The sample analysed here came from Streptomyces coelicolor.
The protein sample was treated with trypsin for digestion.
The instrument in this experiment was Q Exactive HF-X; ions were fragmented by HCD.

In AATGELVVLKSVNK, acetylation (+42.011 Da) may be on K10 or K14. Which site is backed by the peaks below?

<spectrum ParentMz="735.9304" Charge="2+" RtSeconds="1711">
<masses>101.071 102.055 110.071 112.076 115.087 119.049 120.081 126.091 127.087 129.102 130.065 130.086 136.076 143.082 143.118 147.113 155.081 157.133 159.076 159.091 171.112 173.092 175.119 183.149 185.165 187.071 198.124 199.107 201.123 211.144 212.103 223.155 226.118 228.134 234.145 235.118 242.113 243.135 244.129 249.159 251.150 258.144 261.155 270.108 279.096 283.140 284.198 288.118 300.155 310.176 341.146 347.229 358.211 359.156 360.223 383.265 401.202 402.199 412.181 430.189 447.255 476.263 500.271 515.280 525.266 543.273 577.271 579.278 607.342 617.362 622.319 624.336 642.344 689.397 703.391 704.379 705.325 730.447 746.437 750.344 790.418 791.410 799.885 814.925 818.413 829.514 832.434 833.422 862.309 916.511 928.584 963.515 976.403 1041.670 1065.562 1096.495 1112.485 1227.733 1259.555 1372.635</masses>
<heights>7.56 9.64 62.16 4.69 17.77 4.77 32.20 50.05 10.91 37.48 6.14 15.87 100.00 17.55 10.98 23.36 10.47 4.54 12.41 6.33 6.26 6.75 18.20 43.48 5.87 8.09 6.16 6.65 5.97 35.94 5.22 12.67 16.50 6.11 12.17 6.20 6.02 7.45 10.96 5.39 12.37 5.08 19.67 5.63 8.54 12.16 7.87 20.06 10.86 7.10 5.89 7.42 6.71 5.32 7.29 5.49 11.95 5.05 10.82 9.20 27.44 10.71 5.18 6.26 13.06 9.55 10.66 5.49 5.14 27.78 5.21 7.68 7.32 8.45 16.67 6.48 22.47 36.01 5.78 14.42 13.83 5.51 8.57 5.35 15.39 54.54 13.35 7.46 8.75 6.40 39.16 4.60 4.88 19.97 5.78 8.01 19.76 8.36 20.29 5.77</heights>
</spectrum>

The ion evidence from y1 at 147.113, y2 at 261.155 and y4 at 447.255 matches a modified K10 and not a modification on K14. Assigned site K10: AATGELVVLK(+42.01)SVNK.

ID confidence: 99%
Fragment matches: y1 (147.113), y2 (261.155), y3 (360.223), y4 (447.255), y5 (617.362), y6 (730.447), y7 (829.514), y8 (928.584), y9 (1041.670), y11 (1227.733), b2 (143.082), b3 (244.129), b5 (430.189), b6 (543.273), b7 (642.344), y1-H2O (129.102), y1-NH3 (130.086), b3-H2O (226.118), b4-H2O (283.140), b5-H2O (412.181), b6-H2O (525.266), b7-H2O (624.336), a2 (115.087), a5 (402.199), a6 (515.280), int TGE-H2O (270.108), int TGE (288.118), int GEL (300.155), int ATGE (359.156), int VLK(+42.01) (383.265), int TGEL (401.202), immonium E (102.055), immonium K(ac)-NH3 (126.091), immonium K(ac) (143.118)